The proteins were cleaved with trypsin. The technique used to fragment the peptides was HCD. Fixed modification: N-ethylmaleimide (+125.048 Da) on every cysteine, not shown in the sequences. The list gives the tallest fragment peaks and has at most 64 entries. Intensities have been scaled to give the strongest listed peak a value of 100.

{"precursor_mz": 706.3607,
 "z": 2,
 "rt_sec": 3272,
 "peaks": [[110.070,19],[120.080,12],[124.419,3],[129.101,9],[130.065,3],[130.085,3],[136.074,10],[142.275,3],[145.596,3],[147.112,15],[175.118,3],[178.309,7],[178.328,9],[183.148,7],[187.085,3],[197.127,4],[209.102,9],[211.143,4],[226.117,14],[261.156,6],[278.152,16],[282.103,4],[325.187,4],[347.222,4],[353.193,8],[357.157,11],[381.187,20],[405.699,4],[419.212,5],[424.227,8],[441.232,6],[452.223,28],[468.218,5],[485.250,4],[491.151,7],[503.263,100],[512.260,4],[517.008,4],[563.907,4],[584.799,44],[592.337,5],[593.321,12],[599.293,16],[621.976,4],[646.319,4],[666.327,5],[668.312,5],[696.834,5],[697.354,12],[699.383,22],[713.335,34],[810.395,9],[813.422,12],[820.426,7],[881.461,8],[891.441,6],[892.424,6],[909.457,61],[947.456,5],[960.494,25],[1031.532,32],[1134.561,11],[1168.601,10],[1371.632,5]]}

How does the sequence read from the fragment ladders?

In neutral form, the 2+ precursor at m/z 706.3607 has a mass of 1410.707 Da.

Series: y; read from: C-terminus; start: water plus a proton (19.018):
y1 147.112: +128.094 = K
y2 278.152: +131.040 = M
y4 503.263: +225.111 = a gap consistent with P + Q
y6 699.383: +196.120 = a gap consistent with P + V
y7 813.422: +114.039 = N
y8 960.494: +147.072 = F
y9 1031.532: +71.038 = A
y10 1168.601: +137.069 = H
Spacing between the final y ion and MH+: 243.11 = a gap consistent with D + K, or G + W

b ladder from the N-terminus, baseline proton = 1.007:
b 381.187: +380.180 = residues not identified by this step
b 452.223: +71.036 = A
b 599.293: +147.070 = F
b 713.335: +114.042 = N
b 810.395: +97.060 = P
b 909.457: +99.062 = V
b 1134.561: +225.104 = a gap consistent with P + Q
Step from the final b ion to the whole peptide (MH+ - H2O): 259.14 = a gap consistent with K + M

Partial sequence: [gap 243.11]HAFNPV[gap 225.104]MK.

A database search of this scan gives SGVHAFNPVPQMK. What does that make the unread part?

The gap of 243.11 is SGV, calculated 243.122.
The gap of 225.104 is PQ, calculated 225.111.
Calculated mass 1410.708 Da; observed 1410.707 Da.

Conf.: 0.99
Peak assignments:
- y(1), 147.11
- y(2), 278.15
- y(4), 503.26
- y(6), 699.38
- y(7), 813.42
- y(8), 960.49
- y(9), 1031.53
- y(10), 1168.60
- y(10)²⁺, 584.80
- b(4), 381.19
- b(5), 452.22
- b(6), 599.29
- b(7), 713.34
- b(8), 810.40
- b(8)²⁺, 405.70
- b(9), 909.46
- b(11), 1134.56
- y(1)-H2O, 129.10
- y(1)-NH3, 130.09
- y(4)-H2O, 485.25
- b(3)-H2O, 226.12
- b(9)-H2O, 891.44
- b(9)-NH3, 892.42
- a(4), 353.19
- a(5), 424.23
- a(9), 881.46
- precursor-H2O²⁺, 697.35
- PV internal, 197.13
- HA internal, 209.10
- VPQ internal, 325.19
- PQM internal, 357.16
- H immonium, 110.07
- F immonium, 120.08